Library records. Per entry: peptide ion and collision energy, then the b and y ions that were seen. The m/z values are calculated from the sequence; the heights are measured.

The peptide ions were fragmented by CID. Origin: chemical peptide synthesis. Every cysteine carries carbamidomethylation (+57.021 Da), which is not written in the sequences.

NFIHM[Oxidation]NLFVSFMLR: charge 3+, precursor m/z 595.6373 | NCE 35
175.119 [3%] (y1)
210.125 [1%] (y3++)
256.634 [1%] (b4++)
262.119 [7%] (b2)
283.660 [2%] (y4++)
288.203 [7%] (y2)
327.176 [4%] (y5++)
330.152 [1%] (b5++)
375.203 [6%] (b3)
376.710 [17%] (y6++)
387.174 [7%] (b6++)
419.243 [20%] (y3)
443.716 [49%] (b7++)
450.244 [11%] (y7++)
506.786 [3%] (y8++)
512.262 [9%] (b4)
517.250 [89%] (b8++)
563.807 [10%] (y9++)
566.312 [89%] (y4)
566.784 [89%] (b9++)
610.300 [18%] (b10++)
637.325 [2%] (y10++)
653.344 [100%] (y5)
683.834 [7%] (b11++)
705.855 [8%] (y11++)
752.412 [89%] (y6)
762.397 [34%] (y12++)
773.340 [13%] (b6)
805.897 [7%] (b13++)
886.424 [23%] (b7)
899.481 [41%] (y7)
1012.565 [1%] (y8)
1033.492 [18%] (b8)
1132.561 [2%] (b9)
1219.593 [1%] (b10)

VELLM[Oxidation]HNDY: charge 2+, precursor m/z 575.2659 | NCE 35
182.081 [7%] (y1)
229.118 [53%] (b2)
297.108 [8%] (y2)
342.202 [25%] (b3)
348.126 [1%] (y5++)
370.194 [1%] (b6++)
404.668 [1%] (y6++)
411.151 [2%] (y3)
427.215 [8%] (b7++)
455.286 [9%] (b4)
461.210 [20%] (y7++)
484.729 [100%] (b8++)
525.732 [5%] (y8++)
548.210 [21%] (y4)
602.322 [6%] (b5)
695.245 [39%] (y5)
739.381 [4%] (b6)
808.329 [39%] (y6)
853.424 [10%] (b7)
921.413 [83%] (y7)
968.451 [21%] (b8)
1050.456 [6%] (y8)

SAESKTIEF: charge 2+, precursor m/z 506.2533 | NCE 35
159.076 [23%] (b2)
166.086 [45%] (y1)
252.127 [1%] (b5++)
288.119 [18%] (b3)
295.129 [23%] (y2)
319.181 [2%] (y5++)
359.193 [13%] (b7++)
375.151 [15%] (b4)
408.213 [6%] (y3)
423.714 [42%] (b8++)
427.219 [23%] (y7++)
462.737 [8%] (y8++)
509.261 [1%] (y4)
604.294 [5%] (b6)
637.356 [18%] (y5)
717.378 [50%] (b7)
724.388 [59%] (y6)
846.420 [100%] (b8)
853.430 [81%] (y7)
924.467 [1%] (y8)

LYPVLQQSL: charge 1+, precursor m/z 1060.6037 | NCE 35
347.193 [1%] (y3)
374.207 [1%] (b3)
473.276 [2%] (b4)
475.251 [4%] (y4)
586.360 [6%] (b5)
588.335 [8%] (y5)
687.404 [1%] (y6)
714.419 [16%] (b6)
784.456 [100%] (y7)
842.477 [22%] (b7)
929.509 [17%] (b8)
947.520 [2%] (y8)

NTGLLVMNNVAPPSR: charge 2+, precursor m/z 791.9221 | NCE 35
262.151 [1%] (y2)
273.119 [1%] (b3)
359.204 [1%] (y3)
386.203 [1%] (b4)
456.257 [100%] (y4)
499.287 [2%] (b5)
527.294 [13%] (y5)
542.782 [1%] (y10++)
598.356 [3%] (b6)
599.324 [1%] (y11++)
626.362 [2%] (y6)
684.377 [1%] (y13++)
729.396 [1%] (b7)
734.901 [1%] (y14++)
740.405 [3%] (y7)
843.439 [1%] (b8)
854.448 [6%] (y8)
957.482 [1%] (b9)
985.488 [11%] (y9)
1056.551 [9%] (b10)
1084.557 [7%] (y10)
1127.588 [63%] (b11)
1197.641 [4%] (y11)
1224.641 [1%] (b12)
1310.725 [1%] (y12)
1321.693 [1%] (b13)
1367.746 [1%] (y13)
1408.725 [2%] (b14)

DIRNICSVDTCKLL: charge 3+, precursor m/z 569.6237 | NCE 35
187.144 [1%] (y3++)
229.118 [2%] (b2)
245.186 [2%] (y2)
250.135 [1%] (b4++)
267.159 [1%] (y4++)
306.677 [1%] (b5++)
317.683 [1%] (y5++)
373.281 [1%] (y3)
375.197 [2%] (y6++)
385.219 [1%] (b3)
386.692 [3%] (b6++)
424.731 [1%] (y7++)
430.208 [3%] (b7++)
468.247 [2%] (y8++)
479.742 [15%] (b8++)
499.262 [1%] (b4)
533.312 [13%] (y4)
537.256 [8%] (b9++)
548.262 [4%] (y9++)
587.780 [4%] (b10++)
612.346 [2%] (b5)
634.359 [4%] (y5)
667.795 [1%] (b11++)
731.842 [25%] (b12++)
739.876 [2%] (y12++)
749.386 [15%] (y6)
772.377 [3%] (b6)
788.385 [100%] (b13++)
796.418 [1%] (y13++)
848.455 [1%] (y7)
859.409 [3%] (b7)
935.487 [2%] (y8)
958.477 [2%] (b8)
1073.504 [1%] (b9)
1095.517 [1%] (y9)
1174.552 [1%] (b10)
1334.583 [1%] (b11)

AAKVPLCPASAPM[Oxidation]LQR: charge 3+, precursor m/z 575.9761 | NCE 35
175.119 [2%] (y1)
208.634 [1%] (y3++)
234.152 [1%] (b5++)
271.176 [2%] (b3)
282.152 [1%] (y4++)
290.694 [1%] (b6++)
303.178 [2%] (y2)
330.679 [27%] (y5++)
366.197 [8%] (y6++)
370.710 [34%] (b7++)
409.713 [7%] (y7++)
416.262 [5%] (y3)
419.236 [11%] (b8++)
445.232 [2%] (y8++)
454.755 [45%] (b9++)
467.298 [3%] (b5)
493.758 [85%] (y9++)
498.271 [24%] (b10++)
533.789 [60%] (b11++)
563.297 [6%] (y4)
580.382 [4%] (b6)
582.316 [1%] (b12++)
655.833 [3%] (b13++)
660.350 [100%] (y5)
678.842 [14%] (y12++)
712.375 [5%] (b14++)
728.376 [7%] (y13++)
731.387 [18%] (y6)
740.412 [67%] (b7)
776.405 [10%] (b15++)
792.423 [5%] (y14++)
818.419 [41%] (y7)
827.942 [1%] (y15++)
889.456 [4%] (y8)
908.502 [7%] (b9)
986.509 [27%] (y9)
995.534 [2%] (b10)
1066.571 [7%] (b11)
1146.539 [1%] (y10)

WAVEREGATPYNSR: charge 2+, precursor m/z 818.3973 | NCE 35
258.124 [7%] (b2)
262.151 [5%] (y2)
357.192 [4%] (b3)
376.194 [6%] (y3)
404.701 [1%] (y7++)
414.704 [1%] (b7++)
450.222 [1%] (b8++)
486.235 [8%] (b4)
539.257 [2%] (y4)
549.272 [2%] (b10++)
575.784 [100%] (y10++)
636.310 [52%] (y5)
640.305 [10%] (y11++)
642.336 [22%] (b5)
687.826 [2%] (b12++)
689.839 [11%] (y12++)
725.358 [9%] (y13++)
731.341 [4%] (b13++)
737.358 [21%] (y6)
771.378 [27%] (b6)
808.395 [18%] (y7)
828.400 [4%] (b7)
865.416 [69%] (y8)
899.437 [17%] (b8)
994.459 [45%] (y9)
1000.485 [50%] (b9)
1097.537 [1%] (b10)
1150.560 [1%] (y10)
1260.601 [9%] (b11)
1279.603 [1%] (y11)
1374.644 [11%] (b12)
1378.671 [1%] (y12)
1449.708 [1%] (y13)
1461.676 [5%] (b13)